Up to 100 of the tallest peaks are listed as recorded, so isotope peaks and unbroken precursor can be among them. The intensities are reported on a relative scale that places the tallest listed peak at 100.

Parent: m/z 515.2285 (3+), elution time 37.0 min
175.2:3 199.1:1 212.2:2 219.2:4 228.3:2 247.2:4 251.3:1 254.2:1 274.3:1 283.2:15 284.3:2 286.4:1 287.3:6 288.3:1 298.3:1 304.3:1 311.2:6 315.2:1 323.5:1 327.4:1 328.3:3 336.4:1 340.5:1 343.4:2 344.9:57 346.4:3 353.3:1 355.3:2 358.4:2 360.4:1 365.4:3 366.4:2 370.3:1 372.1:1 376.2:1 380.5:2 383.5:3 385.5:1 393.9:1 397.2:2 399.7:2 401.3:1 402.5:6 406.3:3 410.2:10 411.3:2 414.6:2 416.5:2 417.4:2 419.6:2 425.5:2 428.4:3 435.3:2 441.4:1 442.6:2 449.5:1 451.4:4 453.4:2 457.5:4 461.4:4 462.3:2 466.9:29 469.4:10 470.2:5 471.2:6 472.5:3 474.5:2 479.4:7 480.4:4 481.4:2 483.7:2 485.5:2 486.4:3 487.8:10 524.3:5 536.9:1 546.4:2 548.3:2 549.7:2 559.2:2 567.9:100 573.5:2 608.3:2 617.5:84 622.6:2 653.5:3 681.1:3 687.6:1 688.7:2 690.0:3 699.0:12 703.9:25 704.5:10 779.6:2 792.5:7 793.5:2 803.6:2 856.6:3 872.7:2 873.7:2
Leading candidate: M[Oxidation]YVSDEDDRLER
Est. probability: 99%
Mods: oxidation on M1; Formula: C62H98N18O26S; Mass error: +1.1 ppm; Organism: Drosophila melanogaster; Precursor neutral mass: 1542.664 Da; Residues the ladder does not order: E6-D7, D8-E11
Fragment annotation: y1 = 175.2, a2 = 283.2, b2 = 311.2, y5++ = 344.9, b3 = 410.2, b3 M+1 = 411.3, y7++ = 466.9, y8++ = 524.3, y9++ = 567.9, y10++ = 617.5, y11++ = 699.0

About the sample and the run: Organism of origin: Drosophila melanogaster. Sample details: strain: S2; material: cells, immunoprecipitated gel band. The protein sample was treated with trypsin for digestion. Which instrument and fragmentation? LTQ Orbitrap Elite and CID. Expect fragment mass errors of up to 0.5 m/z.